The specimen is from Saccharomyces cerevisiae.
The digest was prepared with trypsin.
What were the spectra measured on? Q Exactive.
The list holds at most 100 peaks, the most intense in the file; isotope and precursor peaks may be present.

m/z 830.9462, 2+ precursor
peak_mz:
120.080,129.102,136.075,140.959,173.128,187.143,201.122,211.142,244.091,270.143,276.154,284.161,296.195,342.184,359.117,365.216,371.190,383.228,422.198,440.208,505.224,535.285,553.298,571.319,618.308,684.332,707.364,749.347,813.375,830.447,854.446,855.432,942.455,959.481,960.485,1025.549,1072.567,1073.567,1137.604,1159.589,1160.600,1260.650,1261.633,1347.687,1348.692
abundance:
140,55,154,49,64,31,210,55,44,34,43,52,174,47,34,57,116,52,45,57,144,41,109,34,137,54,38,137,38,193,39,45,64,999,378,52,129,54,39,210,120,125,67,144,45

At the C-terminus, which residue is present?
Lysine, K.

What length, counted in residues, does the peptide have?
15 residues long.

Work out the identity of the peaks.
276.154  y2
505.224  y4
618.308  y5
749.347  y6
959.481  y8
1072.567  y9
1159.589  y10
1260.650  y11
1347.687  y12
201.122  b2
129.102  y1-H2O
942.455  y8-NH3
296.195  b3-H2O
383.228  b4-H2O
173.128  a2
211.142  internal LP
342.184  internal PLM
359.117  internal NDE
684.332  internal PLMLND
960.485  y8 M+1
1073.567  y9 M+1
1160.600  y10 M+1
1348.692  y12 M+1

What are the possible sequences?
{"LSLSTSLPLMLNDEK": "99%"}